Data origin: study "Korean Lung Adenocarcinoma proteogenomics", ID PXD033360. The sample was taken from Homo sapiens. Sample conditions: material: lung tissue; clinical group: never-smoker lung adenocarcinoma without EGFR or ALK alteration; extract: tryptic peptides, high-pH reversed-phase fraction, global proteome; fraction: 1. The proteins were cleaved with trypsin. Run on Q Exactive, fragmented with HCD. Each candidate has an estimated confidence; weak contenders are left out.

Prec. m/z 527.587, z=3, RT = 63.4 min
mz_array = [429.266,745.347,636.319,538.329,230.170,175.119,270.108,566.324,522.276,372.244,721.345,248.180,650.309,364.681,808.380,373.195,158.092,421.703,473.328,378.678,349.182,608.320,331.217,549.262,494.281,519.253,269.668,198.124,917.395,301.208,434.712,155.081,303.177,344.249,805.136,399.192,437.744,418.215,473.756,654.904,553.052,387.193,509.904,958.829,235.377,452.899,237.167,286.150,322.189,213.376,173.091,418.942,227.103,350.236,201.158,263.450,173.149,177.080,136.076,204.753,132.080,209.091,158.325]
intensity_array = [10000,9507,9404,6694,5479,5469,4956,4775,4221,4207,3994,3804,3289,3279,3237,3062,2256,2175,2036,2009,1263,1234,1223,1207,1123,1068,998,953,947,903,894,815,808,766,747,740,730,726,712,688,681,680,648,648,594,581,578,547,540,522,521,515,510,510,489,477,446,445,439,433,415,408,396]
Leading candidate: [TMT6plex]-YENHSATAESSR (confidence 0.99)
Molecular formula: C62[13C]4H102N19[15N]O25; Calculated mass: 1579.7430 Da; Share of listed intensity explained: 38%; Bonds covered: 8 of 11; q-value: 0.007; From protein: Receptor-type tyrosine-protein phosphatase kappa (PTPRK, Q15262); Species: Homo sapiens; Order not fixed by the main ion series: Y1-E2, A8-E9
Peak annotations: 136.076 = Y immonium; 158.092 = y1-NH3; 175.119 = y1; 230.170 = whole tag; 349.182 = y3; 378.678 = b4-NH3(2+); 387.193 = b4(2+); 421.703 = b5-H2O(2+); 494.281 = a2; 522.276 = b2; 549.262 = y5; 608.320 = a3; 636.319 = b3; 650.309 = y6; 721.345 = y7; 808.380 = y8